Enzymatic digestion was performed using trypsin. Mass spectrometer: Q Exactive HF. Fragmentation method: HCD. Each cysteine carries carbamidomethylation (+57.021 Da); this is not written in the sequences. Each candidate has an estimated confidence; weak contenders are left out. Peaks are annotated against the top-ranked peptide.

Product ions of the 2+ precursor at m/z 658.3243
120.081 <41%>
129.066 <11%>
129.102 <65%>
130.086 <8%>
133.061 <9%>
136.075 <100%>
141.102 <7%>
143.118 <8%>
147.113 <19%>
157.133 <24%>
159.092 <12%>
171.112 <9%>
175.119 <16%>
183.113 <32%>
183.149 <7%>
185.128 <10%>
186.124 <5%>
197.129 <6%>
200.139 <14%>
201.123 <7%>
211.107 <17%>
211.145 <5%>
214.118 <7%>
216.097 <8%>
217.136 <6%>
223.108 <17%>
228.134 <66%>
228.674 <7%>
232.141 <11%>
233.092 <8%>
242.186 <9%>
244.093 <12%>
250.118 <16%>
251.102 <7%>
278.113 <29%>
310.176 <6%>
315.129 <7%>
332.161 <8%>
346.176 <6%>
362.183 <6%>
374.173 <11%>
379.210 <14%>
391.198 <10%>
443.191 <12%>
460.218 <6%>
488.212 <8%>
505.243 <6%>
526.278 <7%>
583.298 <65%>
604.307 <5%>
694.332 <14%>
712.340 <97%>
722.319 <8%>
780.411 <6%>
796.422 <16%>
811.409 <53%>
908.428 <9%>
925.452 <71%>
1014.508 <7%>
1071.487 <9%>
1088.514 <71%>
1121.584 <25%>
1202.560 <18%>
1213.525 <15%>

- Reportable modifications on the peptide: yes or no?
  Nope.

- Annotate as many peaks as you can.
  136.075 Y immonium, 712.340 y6, 1088.514 y9, 925.452 y8, 228.134 b2, 583.298 y5, 811.409 y7, 120.081 F immonium, 278.113 internal NY, 1202.560 y10, 211.107 b2-17, 175.119 y1, 250.118 internal NY-28, 200.139 a2, 379.210 y3, 694.332 y6-18, 374.173 b3-17, 232.141 y2, 391.198 b3, 908.428 y8-17, 1071.487 y9-17, 488.212 b4-17, 214.118 internal NV, 526.278 y4, 362.183 y3-17, 505.243 b4, 604.307 b5, 186.124 internal NV-28

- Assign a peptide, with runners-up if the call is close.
  LNYNVEGFFGR - almost certain